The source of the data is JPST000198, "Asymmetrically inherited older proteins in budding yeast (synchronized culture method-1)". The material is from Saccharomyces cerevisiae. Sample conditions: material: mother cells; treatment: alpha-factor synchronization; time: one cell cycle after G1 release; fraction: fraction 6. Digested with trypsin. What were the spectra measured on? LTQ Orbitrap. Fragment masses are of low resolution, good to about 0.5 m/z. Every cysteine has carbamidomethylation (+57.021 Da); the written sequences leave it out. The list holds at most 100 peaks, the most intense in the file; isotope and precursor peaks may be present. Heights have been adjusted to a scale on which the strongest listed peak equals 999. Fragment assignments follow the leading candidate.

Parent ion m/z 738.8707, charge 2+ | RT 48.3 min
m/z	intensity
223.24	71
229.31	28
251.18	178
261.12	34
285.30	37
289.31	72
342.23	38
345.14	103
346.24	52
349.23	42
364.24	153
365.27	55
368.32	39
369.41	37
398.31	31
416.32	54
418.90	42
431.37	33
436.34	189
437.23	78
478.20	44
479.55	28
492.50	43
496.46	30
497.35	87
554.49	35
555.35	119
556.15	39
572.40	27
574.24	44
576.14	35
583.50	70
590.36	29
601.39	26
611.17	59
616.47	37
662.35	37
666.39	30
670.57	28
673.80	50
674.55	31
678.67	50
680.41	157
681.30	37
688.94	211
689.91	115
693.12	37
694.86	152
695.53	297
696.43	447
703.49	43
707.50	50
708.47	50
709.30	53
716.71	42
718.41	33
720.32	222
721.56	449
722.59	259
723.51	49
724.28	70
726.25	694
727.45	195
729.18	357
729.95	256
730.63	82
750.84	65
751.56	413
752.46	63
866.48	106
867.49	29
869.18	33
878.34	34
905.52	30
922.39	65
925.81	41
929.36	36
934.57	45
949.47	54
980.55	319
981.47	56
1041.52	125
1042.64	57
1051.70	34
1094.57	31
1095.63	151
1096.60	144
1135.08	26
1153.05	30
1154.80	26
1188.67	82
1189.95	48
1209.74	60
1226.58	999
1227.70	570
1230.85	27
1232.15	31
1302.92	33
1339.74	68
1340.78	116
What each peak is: y4 (555.35), y6 (751.56), y7 (866.48), y8 (980.55), y9 (1095.63), y10 (1226.58), y11 (1339.74), b2 (251.18), b4 (497.35), b6 (726.25), b8 (922.39), b3-H2O (364.24), b6-NH3 (709.30), a2 (223.24), b3-H2O iso1 (365.27), y4 iso1 (556.15), y6 iso1 (752.46), y7 iso1 (867.49), y8 iso1 (981.47), y10 iso1 (1227.70)
Call: HIMDNDPVLFNR[Label:13C(6)]
How sure: 99%
Monoisotopic mass: 1475.7287 Da | Precursor error: -1.2 ppm | Bonds covered: 7 of 11 | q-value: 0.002 | Protein match: DNA-directed RNA polymerase II subunit RPB1 (RPO21, P04050) | Protein's organism: Saccharomyces cerevisiae | Observed mass: 1475.727 Da | Residues whose order the peaks leave open: P7-V8, L9-R12